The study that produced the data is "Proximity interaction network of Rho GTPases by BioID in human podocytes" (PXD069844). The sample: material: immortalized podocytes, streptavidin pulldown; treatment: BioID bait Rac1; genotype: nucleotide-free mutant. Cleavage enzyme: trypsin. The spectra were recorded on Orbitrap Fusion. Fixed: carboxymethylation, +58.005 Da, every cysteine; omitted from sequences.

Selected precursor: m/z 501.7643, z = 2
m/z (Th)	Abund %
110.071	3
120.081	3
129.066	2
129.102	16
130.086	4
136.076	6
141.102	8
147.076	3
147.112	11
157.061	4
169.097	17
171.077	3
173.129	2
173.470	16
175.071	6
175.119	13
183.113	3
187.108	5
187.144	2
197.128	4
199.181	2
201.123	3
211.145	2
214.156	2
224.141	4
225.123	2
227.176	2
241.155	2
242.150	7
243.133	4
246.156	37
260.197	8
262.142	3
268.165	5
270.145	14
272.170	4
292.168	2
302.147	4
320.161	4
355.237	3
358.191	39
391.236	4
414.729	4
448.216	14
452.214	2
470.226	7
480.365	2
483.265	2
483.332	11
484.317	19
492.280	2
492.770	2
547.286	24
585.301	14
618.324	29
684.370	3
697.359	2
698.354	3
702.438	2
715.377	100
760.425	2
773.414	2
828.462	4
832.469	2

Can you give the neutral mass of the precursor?
Using (m/z − 1.00728) × 2, the mass is 1001.514 Da.

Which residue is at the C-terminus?
It is arginine (R).

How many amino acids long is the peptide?
10 residues in total.

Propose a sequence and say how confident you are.
SSLPAVSDAR
P(correct): 99%
Lower-ranked matches: none in contention

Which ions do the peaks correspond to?
175.119 = y1 | 246.156 = y2 | 448.216 = y4 | 547.286 = y5 | 618.324 = y6 | 715.377 = y7 | 358.191 = y7(2+) | 828.462 = y8 | 414.729 = y8(2+) | 175.071 = b2 | 697.359 = y7-H2O | 698.354 = y7-NH3 | 157.061 = b2-H2O | 270.145 = b3-H2O | 147.076 = a2 | 141.102 = int. PA-CO | 169.097 = int. PA | 173.129 = int. SL-CO | 183.113 = int. SL-H2O | 187.108 = int. VS | 201.123 = int. SL | 211.145 = int. LP | 268.165 = int. PAV | 470.226 = int. PAVSD